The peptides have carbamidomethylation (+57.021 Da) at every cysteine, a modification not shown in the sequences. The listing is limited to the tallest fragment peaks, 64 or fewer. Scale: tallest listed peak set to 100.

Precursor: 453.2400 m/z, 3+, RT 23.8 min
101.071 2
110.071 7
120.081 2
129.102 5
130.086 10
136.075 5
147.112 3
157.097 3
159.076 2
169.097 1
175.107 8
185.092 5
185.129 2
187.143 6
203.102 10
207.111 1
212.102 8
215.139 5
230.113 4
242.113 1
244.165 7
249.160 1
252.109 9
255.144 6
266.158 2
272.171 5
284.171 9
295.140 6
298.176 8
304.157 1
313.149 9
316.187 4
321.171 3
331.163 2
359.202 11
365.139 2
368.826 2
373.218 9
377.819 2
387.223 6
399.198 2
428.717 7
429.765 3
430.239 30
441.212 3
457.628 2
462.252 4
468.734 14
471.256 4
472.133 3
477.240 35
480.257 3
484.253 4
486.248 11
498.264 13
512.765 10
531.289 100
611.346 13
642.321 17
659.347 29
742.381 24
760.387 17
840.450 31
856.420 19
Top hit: TTLAPNTQTASPR (very strong, 99%)
Formula: C56H96N18O21; Theoretical neutral mass: 1356.6997 Da; Share of listed intensity explained: 70%
Ion assignments: y2 +PR at 272.171, y3 +S at 359.202, y4 +A at 430.239, y5 +T at 531.289, y6 +Q at 659.347, y7 +T at 760.387, y9(2+) +PN at 486.248, b2 +TT at 203.102, b3 +L at 316.187, b4 +A at 387.223, y2-17 at 255.144, y4-17(2+) at 207.111, y6-17 at 642.321, y6-18(2+) at 321.171, y7-18 at 742.381, y8-18 at 856.420, y8-18(2+) at 428.717, y9-18(2+) at 477.240, y10-18(2+) at 512.765, b2-18 at 185.092, b3-18 at 298.176, a2 at 175.107, internal-AS at 159.076, internal-AP at 169.097, internal-LA at 185.129, internal-TL-28 at 187.143, internal-PN at 212.102, internal-TL at 215.139, internal-TQ at 230.113, internal-PNT-18 at 295.140, internal-PNT at 313.149, internal-TQT at 331.163, internal-PNTQ at 441.212, imm. Q at 101.071

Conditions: The digesting enzyme was trypsin. Data acquired on Q Exactive.